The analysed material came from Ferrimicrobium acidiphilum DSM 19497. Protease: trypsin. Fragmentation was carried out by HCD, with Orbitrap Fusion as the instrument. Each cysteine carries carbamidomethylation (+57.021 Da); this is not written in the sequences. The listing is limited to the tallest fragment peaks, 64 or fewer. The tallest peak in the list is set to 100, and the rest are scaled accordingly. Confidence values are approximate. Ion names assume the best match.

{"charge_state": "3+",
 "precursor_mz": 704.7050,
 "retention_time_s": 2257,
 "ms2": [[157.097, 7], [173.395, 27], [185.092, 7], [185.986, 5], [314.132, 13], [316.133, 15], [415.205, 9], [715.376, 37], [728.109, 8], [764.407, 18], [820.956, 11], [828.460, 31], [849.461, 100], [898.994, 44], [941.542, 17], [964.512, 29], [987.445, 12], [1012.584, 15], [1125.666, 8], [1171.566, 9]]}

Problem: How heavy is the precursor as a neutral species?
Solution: Take the m/z, subtract 1.00728, multiply what remains by 3, and you get 2111.093 Da.

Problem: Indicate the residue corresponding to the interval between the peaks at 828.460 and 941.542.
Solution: That is a gap of 113.082, so it matches leucine or isoleucine (L/I) (residue mass 113.084).

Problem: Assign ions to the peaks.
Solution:
849.461 → y(16)++
898.994 → y(17)++
715.376 → y(6)
828.460 → y(7)
964.512 → y(18)++
764.407 → y(14)++
941.542 → y(8)
1012.584 → y(9)
316.133 → b(3)
987.445 → b(10)
820.956 → y(15)++
415.205 → b(4)
1171.566 → b(12)
1125.666 → y(10)
157.097 → a(2)
185.092 → b(2)

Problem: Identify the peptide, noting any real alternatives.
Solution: {"SPMVGLSDAELAILGEEKPR": "99%"}

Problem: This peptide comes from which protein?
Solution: DNA 3'-5' helicase (addA, A0A0D8FW74), residues 565 to 584.

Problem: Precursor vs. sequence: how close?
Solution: Against the calculated m/z of 704.7050, the error is 0.0 ppm.

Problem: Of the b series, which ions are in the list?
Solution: b2, b3, b4, b10 and b12.

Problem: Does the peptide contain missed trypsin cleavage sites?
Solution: No, none.